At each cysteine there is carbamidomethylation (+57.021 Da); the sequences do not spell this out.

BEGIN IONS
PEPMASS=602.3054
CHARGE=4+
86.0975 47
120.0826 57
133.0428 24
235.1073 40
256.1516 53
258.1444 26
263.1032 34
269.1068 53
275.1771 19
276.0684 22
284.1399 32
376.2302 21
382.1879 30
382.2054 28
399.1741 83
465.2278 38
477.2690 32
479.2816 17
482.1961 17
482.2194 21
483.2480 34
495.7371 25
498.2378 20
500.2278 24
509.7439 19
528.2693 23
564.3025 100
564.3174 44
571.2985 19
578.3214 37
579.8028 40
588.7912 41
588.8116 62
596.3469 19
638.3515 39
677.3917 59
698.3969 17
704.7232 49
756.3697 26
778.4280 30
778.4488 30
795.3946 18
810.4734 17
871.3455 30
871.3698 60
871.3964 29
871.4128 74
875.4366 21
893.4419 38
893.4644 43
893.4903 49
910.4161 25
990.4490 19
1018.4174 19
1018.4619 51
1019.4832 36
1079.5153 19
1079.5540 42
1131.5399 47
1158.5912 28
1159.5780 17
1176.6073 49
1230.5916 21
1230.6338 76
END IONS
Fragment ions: y5 at 564.3025, b7 at 871.3698, y6 at 677.3917, immonium F at 120.0826, b2 at 269.1068, b8 at 1018.4619, y10 at 1176.6073, immonium L/I at 86.0975, b9 at 1131.5399, y8 at 893.4644, y9 at 1079.5540, y10²⁺ at 588.7912, int. DF-CO at 235.1073, y10-H2O²⁺ at 579.8028, b4-H2O at 465.2278, b5-H2O at 578.3214, int. DF at 263.1032, b4 at 483.2480, int. PW at 284.1399, y4 at 477.2690, y7 at 778.4280, b3 at 382.1879, y10-H2O at 1158.5912, b6 at 756.3697, y2-NH3 at 258.1444, immonium C(cam) at 133.0428, int. CD at 276.0684, y8-H2O at 875.4366, b10 at 1230.5916, int. VPWD at 498.2378, y2 at 275.1771, y10-NH3 at 1159.5780
Top candidate: MHITLCDFIVPWDTLSTTQK (very high, 99%)
Modified residues: only the fixed ones
Chemical formula: C108H168N26O32S2
Calculated mass: 2405.1759 Da
Cleavages seen: 15 of 19
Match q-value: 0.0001
Organism: Homo sapiens
Order not shown by the fragments: M1-H2, L5-C6, Q19-K20

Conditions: The analysed material came from Homo sapiens. Proteins were digested with trypsin. Instrument = TripleTOF 5600.